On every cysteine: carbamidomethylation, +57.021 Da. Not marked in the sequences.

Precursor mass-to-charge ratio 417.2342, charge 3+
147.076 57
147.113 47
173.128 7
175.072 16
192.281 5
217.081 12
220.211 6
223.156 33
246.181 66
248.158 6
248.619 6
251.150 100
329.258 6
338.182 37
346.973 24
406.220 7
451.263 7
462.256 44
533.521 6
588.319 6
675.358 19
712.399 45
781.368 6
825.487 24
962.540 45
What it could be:
1) SSLHIHISEVK - 0.99
Elemental formula: C55H92N16O17
Calculated mass: 1248.6826 Da
Error: -1.5 ppm
Backbone bonds with an ion: 8 of 10
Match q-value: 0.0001
Protein: Mediator of RNA polymerase II transcription subunit 13 (let-19, Q93442)
Residues whose order the peaks leave open: S8-E9
Matched peaks: 147.076 [a2]; 147.113 [y1]; 175.072 [b2]; 217.081 [internal SE]; 223.156 [internal LH-CO]; 246.181 [y2]; 251.150 [internal LH]; 338.182 [b6^2+]; 451.263 [internal SLHI]; 462.256 [y4]; 675.358 [b6]; 712.399 [y6]; 825.487 [y7]; 962.540 [y8]

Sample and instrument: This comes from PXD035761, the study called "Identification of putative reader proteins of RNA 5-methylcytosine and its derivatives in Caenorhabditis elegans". The sample is from Caenorhabditis elegans. Experimental condition: material: whole worm lysate, RNA bait pulldown; time: gravid adult; medium: NGM plates with E. coli HB101. The proteins underwent trypsin digestion. Instrument for these spectra: Q Exactive. Fragment m/z values are singly charged equivalents where a charge could be assigned, and as recorded otherwise.